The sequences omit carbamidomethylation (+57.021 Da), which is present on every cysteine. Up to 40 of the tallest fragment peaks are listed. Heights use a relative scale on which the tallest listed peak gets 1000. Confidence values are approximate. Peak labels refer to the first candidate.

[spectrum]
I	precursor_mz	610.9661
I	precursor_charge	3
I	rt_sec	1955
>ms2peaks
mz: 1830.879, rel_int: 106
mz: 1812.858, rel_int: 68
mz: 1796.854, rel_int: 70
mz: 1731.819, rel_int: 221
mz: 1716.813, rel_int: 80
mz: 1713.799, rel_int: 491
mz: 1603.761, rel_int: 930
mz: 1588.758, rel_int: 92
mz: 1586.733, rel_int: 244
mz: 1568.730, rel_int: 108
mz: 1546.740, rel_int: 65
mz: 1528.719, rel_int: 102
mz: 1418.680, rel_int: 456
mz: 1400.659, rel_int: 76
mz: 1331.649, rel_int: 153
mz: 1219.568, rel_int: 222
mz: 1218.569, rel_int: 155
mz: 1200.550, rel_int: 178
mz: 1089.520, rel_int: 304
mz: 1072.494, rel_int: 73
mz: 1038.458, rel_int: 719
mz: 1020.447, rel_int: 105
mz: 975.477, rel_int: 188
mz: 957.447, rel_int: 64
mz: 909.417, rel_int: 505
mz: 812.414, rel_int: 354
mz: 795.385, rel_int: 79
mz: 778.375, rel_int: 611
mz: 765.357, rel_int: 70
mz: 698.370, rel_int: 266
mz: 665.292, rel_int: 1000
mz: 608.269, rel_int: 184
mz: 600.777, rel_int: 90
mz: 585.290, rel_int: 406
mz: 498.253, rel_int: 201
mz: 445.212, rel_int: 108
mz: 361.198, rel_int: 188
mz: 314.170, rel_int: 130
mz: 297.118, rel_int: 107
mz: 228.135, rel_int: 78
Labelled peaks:
361.20,y2 +WR
498.25,y3 +H
585.29,y4 +S
698.37,y5 +L
812.41,y6 +N
975.48,y7 +Y
1089.52,y8 +N
1218.57,y9 +E
1331.65,y10 +L
1418.68,y11 +S
1546.74,y12 +Q
1603.76,y13 +G
1731.82,y14 +Q
228.14,b2 +VQ
795.39,y6-NH3
1072.49,y8-NH3
1200.55,y9-H2O
600.78,y9-H2O^2+
1400.66,y11-H2O
1528.72,y12-H2O
765.36,y12-NH3^2+
1586.73,y13-NH3
1713.80,y14-H2O
1830.88,parent
1219.57,y9 13C
Likeliest peptide: VQGQSLENYNLSHWR
Est. probability: 99%
Calculated monoisotopic mass: 1829.8809 Da
Precursor error: -2.4 ppm
Matched intensity: 59%
Bonds covered: 13 of 14
From protein: Putative acyl-CoA synthetase CCNA_01223 (CCNA_01223, A0A0H3C605)
Position in protein: 287-301
Organism: Caulobacter vibrioides
Residues the ladder does not order: W14-R15
Probable second peptide in the scan: AIEMLGGEMGSK/2 at m/z 611.79, with b3 314.17, b4 445.21, y6 608.27, y7 665.29, y8 778.38, y9 909.42, y10 1038.46

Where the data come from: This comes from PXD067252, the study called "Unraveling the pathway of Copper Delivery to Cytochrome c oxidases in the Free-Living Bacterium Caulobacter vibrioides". Source organism: Caulobacter vibrioides NA1000. Digestion enzyme: trypsin. Measured on timsTOF Pro.